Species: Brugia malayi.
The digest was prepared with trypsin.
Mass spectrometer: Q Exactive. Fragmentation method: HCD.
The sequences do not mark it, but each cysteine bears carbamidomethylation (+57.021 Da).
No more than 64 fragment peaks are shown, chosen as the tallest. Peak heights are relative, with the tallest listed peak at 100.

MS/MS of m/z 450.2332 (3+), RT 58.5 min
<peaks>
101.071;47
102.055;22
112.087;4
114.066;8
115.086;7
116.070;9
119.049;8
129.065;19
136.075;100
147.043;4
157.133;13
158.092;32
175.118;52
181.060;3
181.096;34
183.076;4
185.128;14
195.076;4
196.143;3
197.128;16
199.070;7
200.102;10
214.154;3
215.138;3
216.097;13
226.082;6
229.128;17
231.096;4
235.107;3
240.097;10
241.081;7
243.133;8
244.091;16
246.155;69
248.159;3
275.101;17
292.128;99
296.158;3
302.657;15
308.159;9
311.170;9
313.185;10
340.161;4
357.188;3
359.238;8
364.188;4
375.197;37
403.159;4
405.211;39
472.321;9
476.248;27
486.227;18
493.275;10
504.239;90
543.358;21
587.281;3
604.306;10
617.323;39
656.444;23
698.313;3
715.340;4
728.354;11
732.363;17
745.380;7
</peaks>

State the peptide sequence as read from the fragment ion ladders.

With m/z 450.2332 and charge 3+, the precursor has a neutral mass of 1347.678 Da.

The y ions, taken from the C-terminus, build up from water plus a proton (19.018):
y1 175.118: +156.100 = R
y2 246.155: +71.037 = A
y3 375.197: +129.042 = E
y4 504.239: +129.042 = E
y5 617.323: +113.084 = L/I
y6 745.380: +128.057 = Q
Taking the last y ion from MH+ leaves 603.31 = a gap of unknown composition

The b ions, taken from the N-terminus, build up from a proton (1.007):
b2 292.128: +291.121 = a gap that may be Q + Y (this step gives no order)
b3 405.211: +113.083 = L/I
b4 476.248: +71.037 = A
b5 604.306: +128.058 = Q
b6 732.363: +128.057 = Q

Putting the steps together: {291.121}LAQQLEEAR. This is not a full sequence. L is written for L/I.

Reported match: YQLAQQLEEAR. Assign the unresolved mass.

291.121 = YQ (calculated 291.122)
Its calculated mass is 1347.678 Da, and the precursor gives 1347.678.

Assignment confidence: near certain, 99%
Annotated peaks: 101.071 = imm Q, 102.055 = imm E, 112.087 = imm R-17, 136.075 = imm Y, 157.133 = internal LA-28, 158.092 = y_1-17, 175.118 = y_1, 185.128 = internal LA, 200.102 = internal AQ, 215.138 = internal LE-28, 229.128 = y_2-17, 243.133 = internal LE, 246.155 = y_2, 275.101 = b_2-17, 292.128 = b_2, 313.185 = internal QLA, 357.188 = y_3-18, 364.188 = y_6-18(2+), 375.197 = y_3, 405.211 = b_3, 476.248 = b_4, 486.227 = y_4-18, 504.239 = y_4, 587.281 = b_5-17, 604.306 = b_5, 617.323 = y_5, 715.340 = b_6-17, 728.354 = y_6-17, 732.363 = b_6, 745.380 = y_6
Apparently also in the isolation window: NELALAIR (2+), giving 244.091 = b_2, 359.238 = y_3, 472.321 = y_4, 543.358 = y_5, 656.444 = y_6